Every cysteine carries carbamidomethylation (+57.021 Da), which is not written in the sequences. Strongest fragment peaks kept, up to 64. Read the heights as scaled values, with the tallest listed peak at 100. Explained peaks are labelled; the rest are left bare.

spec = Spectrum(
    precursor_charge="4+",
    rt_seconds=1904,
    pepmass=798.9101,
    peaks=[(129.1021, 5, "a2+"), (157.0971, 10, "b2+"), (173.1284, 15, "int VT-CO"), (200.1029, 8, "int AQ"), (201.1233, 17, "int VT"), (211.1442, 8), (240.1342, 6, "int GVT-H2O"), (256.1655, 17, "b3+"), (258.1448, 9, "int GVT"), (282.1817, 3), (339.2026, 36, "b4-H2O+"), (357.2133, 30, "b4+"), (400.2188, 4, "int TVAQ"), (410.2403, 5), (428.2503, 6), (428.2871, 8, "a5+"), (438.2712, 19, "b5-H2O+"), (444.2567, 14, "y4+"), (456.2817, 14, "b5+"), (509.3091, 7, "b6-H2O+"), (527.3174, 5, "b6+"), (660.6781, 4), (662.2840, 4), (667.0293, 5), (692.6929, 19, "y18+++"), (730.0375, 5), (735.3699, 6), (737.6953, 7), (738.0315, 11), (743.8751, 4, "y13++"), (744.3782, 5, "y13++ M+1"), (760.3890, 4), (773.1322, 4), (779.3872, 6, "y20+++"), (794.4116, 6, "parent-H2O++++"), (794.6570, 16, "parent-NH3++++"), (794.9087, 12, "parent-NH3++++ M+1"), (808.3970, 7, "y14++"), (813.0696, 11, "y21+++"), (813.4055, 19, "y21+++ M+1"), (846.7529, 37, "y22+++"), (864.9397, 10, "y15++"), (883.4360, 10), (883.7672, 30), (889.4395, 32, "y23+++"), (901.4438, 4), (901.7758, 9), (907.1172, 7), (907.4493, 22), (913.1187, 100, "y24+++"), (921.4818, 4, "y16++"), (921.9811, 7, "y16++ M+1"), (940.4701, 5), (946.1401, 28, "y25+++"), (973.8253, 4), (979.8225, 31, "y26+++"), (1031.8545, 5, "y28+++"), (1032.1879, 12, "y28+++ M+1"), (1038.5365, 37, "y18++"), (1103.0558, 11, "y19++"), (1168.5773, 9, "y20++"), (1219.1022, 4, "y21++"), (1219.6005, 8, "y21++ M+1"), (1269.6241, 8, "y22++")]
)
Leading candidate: VGVTVAQTTMEPHLLEACVRDVLNDTAPR
ID confidence: 0.99
Close rivals: none
Formula: C135H226N40O45S2
Theoretical neutral mass: 3191.6067 Da
Protein match: Glutamine--tRNA ligase (QARS1, P47897)
Residues: 539-567
Precursor neutral mass: 3191.611 Da
Residues the ladder does not order: P12-H13, A17-D25, T26-R29

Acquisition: The sample was obtained from Homo sapiens. The proteins were cleaved with trypsin. Fragmented by HCD.